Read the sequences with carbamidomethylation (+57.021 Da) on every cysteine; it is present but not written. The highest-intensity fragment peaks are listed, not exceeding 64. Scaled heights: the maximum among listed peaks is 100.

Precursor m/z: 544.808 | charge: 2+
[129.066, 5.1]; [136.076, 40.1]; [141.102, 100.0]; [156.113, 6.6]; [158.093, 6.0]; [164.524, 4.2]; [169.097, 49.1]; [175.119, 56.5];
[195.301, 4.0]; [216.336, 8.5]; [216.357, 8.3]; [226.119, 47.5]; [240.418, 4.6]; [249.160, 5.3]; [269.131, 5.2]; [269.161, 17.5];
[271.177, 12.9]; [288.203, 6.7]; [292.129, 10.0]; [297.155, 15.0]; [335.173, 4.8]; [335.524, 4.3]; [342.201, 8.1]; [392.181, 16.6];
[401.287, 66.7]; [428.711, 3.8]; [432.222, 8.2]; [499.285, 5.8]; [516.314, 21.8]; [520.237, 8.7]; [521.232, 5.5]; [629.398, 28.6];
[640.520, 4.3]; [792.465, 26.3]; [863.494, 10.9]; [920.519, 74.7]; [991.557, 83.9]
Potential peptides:
  PAGAYLDIIR: high, 99%
Modifications: none | Elemental formula: C50H81N13O14 | Monoisotopic mass: 1087.6026 Da | Explained intensity: 89% | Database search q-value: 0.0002 | Neutral mass: 1087.601 Da | Stretches of unproven order: none
Peak annotations:
[129.066, 5.1] = internal AG; [136.076, 40.1] = Imm-Y; [141.102, 100.0] = a2; [156.113, 6.6] = unknown; [158.093, 6.0] = y1-17; [164.524, 4.2] = unknown; [169.097, 49.1] = b2; [175.119, 56.5] = y1;
[195.301, 4.0] = unknown; [216.336, 8.5] = unknown; [216.357, 8.3] = unknown; [226.119, 47.5] = b3; [240.418, 4.6] = unknown; [249.160, 5.3] = unknown; [269.131, 5.2] = unknown; [269.161, 17.5] = a4;
[271.177, 12.9] = y2-17; [288.203, 6.7] = y2; [292.129, 10.0] = internal GAY; [297.155, 15.0] = b4; [335.173, 4.8] = unknown; [335.524, 4.3] = unknown; [342.201, 8.1] = internal LDI; [392.181, 16.6] = internal YLD;
[401.287, 66.7] = y3; [428.711, 3.8] = unknown; [432.222, 8.2] = unknown; [499.285, 5.8] = y4-17; [516.314, 21.8] = y4; [520.237, 8.7] = unknown; [521.232, 5.5] = unknown; [629.398, 28.6] = y5;
[640.520, 4.3] = unknown; [792.465, 26.3] = y6; [863.494, 10.9] = y7; [920.519, 74.7] = y8; [991.557, 83.9] = y9

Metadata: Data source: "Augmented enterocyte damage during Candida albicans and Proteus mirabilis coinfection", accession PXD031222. The study covers Candida albicans and Proteus mirabilis HI4320. The sample: strain: HI4320; medium: KBM cell culture medium; treatment: none (unconditioned medium); time: 5 h. Proteolysis was carried out with trypsin. The data come from Q Exactive HF.